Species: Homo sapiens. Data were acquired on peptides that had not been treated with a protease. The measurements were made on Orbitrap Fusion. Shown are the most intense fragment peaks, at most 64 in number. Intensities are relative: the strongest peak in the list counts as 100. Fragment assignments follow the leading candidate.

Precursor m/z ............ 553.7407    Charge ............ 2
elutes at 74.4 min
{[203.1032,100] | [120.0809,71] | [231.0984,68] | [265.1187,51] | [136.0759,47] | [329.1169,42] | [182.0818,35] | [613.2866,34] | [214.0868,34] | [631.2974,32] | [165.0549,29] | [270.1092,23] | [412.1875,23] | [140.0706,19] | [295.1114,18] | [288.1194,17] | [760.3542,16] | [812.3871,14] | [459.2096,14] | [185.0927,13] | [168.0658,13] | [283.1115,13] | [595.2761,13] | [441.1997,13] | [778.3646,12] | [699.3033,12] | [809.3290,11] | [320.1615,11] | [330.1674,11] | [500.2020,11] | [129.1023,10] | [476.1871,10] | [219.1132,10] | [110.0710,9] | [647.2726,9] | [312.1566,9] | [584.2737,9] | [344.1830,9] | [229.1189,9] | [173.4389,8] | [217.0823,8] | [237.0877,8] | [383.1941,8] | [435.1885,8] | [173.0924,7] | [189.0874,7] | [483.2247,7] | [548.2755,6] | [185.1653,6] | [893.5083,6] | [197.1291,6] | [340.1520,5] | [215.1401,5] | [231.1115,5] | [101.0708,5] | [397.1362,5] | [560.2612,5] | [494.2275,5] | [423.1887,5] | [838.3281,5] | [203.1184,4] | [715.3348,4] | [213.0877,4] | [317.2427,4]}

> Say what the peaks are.
182.0818	y1 +Y
329.1169	y2 +M[Oxidation]
476.1871	y3 +F
231.0984	b2 +TE
344.1830	b3 +L
459.2096	b4 +D
560.2612	b5 +T
631.2974	b6 +A
778.3646	b7 +F
265.1187	y2-CH4SO
412.1875	y3-CH4SO
483.2247	y4-CH4SO
584.2737	y5-CH4SO
699.3033	y6-CH4SO
812.3871	y7-CH4SO
213.0877	b2-H2O
441.1997	b4-H2O
613.2866	b6-H2O
760.3542	b7-H2O
203.1032	a2
173.0924	int TA
189.0874	int DT-CO
217.0823	int DT
219.1132	int AF
229.1189	int LD
270.1092	int DTA-H2O
288.1194	int DTA
295.1114	int FM[Oxidation]
312.1566	int LDT-H2O
320.1615	int TAF
330.1674	int LDT
435.1885	int DTAF
120.0809	Imm-F
136.0759	Imm-Y

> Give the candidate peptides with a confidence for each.
TELDTAFM[Oxidation]Y - firm

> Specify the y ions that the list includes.
y1, y2 and y3.

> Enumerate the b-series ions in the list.
b2, b3, b4, b5, b6 and b7.

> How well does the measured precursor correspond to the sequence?
The error is +2.8 ppm relative to the theoretical m/z of 553.7392.